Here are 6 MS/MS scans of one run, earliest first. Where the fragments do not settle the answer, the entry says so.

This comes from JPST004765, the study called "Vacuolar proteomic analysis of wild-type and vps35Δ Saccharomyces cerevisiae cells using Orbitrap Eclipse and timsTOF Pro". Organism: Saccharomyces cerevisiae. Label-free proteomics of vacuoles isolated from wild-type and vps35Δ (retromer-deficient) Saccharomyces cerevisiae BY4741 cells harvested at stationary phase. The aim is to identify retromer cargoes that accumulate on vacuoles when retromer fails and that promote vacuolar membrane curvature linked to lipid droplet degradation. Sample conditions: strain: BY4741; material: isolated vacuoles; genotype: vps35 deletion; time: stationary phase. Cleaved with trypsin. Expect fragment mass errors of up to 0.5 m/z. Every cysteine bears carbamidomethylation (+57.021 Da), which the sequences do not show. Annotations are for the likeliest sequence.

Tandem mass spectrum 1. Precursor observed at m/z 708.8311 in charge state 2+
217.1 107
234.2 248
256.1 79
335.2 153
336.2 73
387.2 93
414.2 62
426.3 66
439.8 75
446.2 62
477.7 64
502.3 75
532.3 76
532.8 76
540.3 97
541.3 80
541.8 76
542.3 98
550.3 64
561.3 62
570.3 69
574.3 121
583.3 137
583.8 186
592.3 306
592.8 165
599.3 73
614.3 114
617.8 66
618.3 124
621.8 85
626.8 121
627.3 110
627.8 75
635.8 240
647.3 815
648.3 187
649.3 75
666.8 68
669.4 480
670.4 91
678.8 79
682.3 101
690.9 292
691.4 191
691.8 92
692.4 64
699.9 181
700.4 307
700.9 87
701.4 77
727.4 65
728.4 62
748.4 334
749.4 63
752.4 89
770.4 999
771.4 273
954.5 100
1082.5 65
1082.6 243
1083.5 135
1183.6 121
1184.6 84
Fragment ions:
217.1  y2-NH3+
234.2  y2+
335.2  y3+
446.2  y4-NH3+
532.3  y5-H2O+
540.3  b5+
541.8  b10++
550.3  y5+
592.3  b11++
647.3  y6+
648.3  y6+ 13C
669.4  b6+
670.4  b6+ 13C
699.9  precursor-H2O++
748.4  y7+
749.4  y7+ 13C
752.4  b7-H2O+
770.4  b7+
771.4  b7+ 13C
954.5  b9+
1082.6  b10+
1083.5  b10+ 13C
1183.6  b11+
1184.6  b11+ 13C
Ranked matches:
1. KPENAETPSQTSQ [0.99]
Modifications: none | Elemental formula: C57H93N17O25 | Precursor mass error: -3.7 ppm | Bonds covered: 7 of 12 | Protein match: Sterol 24-C-methyltransferase ERG6 (ERG6, P25087)

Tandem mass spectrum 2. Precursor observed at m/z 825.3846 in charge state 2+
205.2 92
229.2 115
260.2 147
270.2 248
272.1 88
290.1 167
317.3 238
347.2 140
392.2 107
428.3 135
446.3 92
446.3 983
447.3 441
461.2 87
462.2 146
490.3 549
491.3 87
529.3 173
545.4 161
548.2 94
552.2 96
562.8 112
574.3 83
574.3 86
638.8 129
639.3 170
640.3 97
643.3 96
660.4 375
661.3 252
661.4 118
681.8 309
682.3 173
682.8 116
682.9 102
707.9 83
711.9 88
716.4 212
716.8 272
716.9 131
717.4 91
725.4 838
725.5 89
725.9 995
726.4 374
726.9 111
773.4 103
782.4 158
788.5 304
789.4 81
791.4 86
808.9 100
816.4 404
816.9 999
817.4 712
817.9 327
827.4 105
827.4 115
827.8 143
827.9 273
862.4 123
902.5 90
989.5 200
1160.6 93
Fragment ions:
260.2  a3+
270.2  b3-H2O+
317.3  y3+
347.2  a4+
428.3  y4-H2O+
446.3  y4+
462.2  a5+
490.3  b5+
491.3  b5+ 13C
529.3  b6-H2O+
545.4  y5+
643.3  b7-H2O+
660.4  y6+
661.3  b7+
681.8  y13++
725.4  y14++
788.5  y7+
789.4  y7+ 13C
816.4  precursor-H2O++
862.4  b9+
902.5  y8+
989.5  y9+
1160.6  y11+
Ranked matches:
1. SLSSDGNSNQDVEIGK [0.99]
Modifications: none | Elemental formula: C65H108N20O30 | Precursor mass error: +0.4 ppm | Bonds covered: 10 of 15 | Protein match: Vacuolar transporter chaperone 3 complex subunit 3 (VTC3, Q02725)

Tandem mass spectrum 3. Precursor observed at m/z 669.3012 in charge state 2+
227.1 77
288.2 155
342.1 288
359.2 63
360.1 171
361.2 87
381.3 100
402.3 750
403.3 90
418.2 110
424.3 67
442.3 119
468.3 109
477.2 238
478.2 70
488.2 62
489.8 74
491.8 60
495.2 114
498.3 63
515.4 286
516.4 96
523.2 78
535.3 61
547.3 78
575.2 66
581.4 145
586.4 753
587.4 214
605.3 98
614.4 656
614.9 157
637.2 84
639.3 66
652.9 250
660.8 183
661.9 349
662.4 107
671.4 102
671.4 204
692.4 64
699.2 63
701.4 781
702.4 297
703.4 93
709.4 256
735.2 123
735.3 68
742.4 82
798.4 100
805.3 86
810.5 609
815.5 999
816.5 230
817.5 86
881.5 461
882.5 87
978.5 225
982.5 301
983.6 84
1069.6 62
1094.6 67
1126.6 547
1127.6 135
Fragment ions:
227.1  b2-H2O+
288.2  y2+
342.1  b3-H2O+
360.1  b3+
402.3  y3+
403.3  y3+ 13C
489.8  y8++
495.2  a4+
498.3  y4-NH3+
515.4  y4+
516.4  y4+ 13C
523.2  b4+
547.3  y9++
586.4  y5+
587.4  y5+ 13C
637.2  b5+
701.4  y6+
702.4  y6+ 13C
735.2  b6-NH3+
798.4  y7-NH3+
805.3  b7-H2O+
815.5  y7+
816.5  y7+ 13C
978.5  y8+
Ranked matches:
1. EDDYNDAINIR [0.99]
Modifications: none | Elemental formula: C55H84N16O23 | Precursor mass error: -1.3 ppm | Bonds covered: 8 of 10 | Protein match: Ypt/Rab-type GTPase YPT7 (YPT7, P32939)

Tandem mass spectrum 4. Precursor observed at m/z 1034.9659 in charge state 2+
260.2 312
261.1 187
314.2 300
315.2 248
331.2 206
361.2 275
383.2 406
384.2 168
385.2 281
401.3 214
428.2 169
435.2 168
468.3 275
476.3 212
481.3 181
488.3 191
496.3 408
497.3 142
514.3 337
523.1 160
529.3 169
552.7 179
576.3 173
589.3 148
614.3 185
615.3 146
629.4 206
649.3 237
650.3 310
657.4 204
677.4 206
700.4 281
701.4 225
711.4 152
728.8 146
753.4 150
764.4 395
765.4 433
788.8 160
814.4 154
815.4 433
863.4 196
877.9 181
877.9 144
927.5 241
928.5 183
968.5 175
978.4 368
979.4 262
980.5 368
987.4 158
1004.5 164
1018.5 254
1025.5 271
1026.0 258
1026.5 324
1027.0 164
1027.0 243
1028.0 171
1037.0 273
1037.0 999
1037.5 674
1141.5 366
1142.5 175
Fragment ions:
314.2  b3+
361.2  y3+
383.2  b4-H2O+
401.3  b4+
496.3  b5-H2O+
497.3  b5-H2O+ 13C
514.3  b5+
629.4  b6+
649.3  y6+
700.4  b7+
764.4  y7+
815.4  b8+
863.4  y8+
978.4  y9+
979.4  y9+ 13C
1026.0  precursor-H2O++
1141.5  y10+
1142.5  y10+ 13C
Ranked matches:
1. IAESLDAN(+0.98)LYDVDSSNEGR [0.90]
Modifications: deamidation on N8 | Elemental formula: C85H133N23O37 | Precursor mass error: -2.9 ppm | Bonds covered: 12 of 18 | Protein match: V-type proton ATPase subunit a, vacuolar isoform (VPH1, P32563)

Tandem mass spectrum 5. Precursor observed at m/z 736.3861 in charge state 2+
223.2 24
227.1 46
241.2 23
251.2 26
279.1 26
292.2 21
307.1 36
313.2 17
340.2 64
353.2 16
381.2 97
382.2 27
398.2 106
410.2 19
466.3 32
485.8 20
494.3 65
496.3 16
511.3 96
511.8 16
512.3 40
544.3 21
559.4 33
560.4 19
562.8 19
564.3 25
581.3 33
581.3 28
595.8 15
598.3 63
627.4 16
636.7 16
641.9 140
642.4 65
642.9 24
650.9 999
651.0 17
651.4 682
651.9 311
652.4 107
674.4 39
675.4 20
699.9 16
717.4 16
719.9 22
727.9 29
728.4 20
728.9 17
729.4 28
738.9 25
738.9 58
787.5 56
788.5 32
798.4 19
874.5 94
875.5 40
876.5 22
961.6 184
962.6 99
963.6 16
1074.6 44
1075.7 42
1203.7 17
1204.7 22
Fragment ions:
241.2  a3+
251.2  b3-H2O+
381.2  b4-NH3+
382.2  b4-NH3+ 13C
398.2  b4+
494.3  b5-NH3+
511.3  b5+
559.4  y5+
581.3  b6-NH3+
598.3  b6+
641.9  y12-H2O++
650.9  y12++
674.4  y6+
675.4  y6+ 13C
787.5  y7+
788.5  y7+ 13C
798.4  b8+
874.5  y8+
875.5  y8+ 13C
961.6  y9+
962.6  y9+ 13C
1074.6  y10+
Ranked matches:
1. GNPELSSLDEVLAK [0.99]
Modifications: none | Elemental formula: C63H106N16O24 | Precursor mass error: +0.7 ppm | Bonds covered: 7 of 13 | Protein match: UPF0495 protein YPR010C-A (YPR010C-A, A5Z2X5)

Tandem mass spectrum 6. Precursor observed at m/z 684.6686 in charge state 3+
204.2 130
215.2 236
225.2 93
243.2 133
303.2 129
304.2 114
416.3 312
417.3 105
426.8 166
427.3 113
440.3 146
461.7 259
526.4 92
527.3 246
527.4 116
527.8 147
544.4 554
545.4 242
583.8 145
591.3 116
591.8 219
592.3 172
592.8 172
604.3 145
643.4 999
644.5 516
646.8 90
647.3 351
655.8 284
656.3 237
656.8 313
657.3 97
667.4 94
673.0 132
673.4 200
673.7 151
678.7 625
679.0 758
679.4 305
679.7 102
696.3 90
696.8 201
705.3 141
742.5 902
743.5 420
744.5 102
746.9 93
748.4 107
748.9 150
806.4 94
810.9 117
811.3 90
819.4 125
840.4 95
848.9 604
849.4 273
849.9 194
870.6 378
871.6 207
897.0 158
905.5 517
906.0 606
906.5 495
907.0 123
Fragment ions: nothing assigned
Ranked matches: no reliable match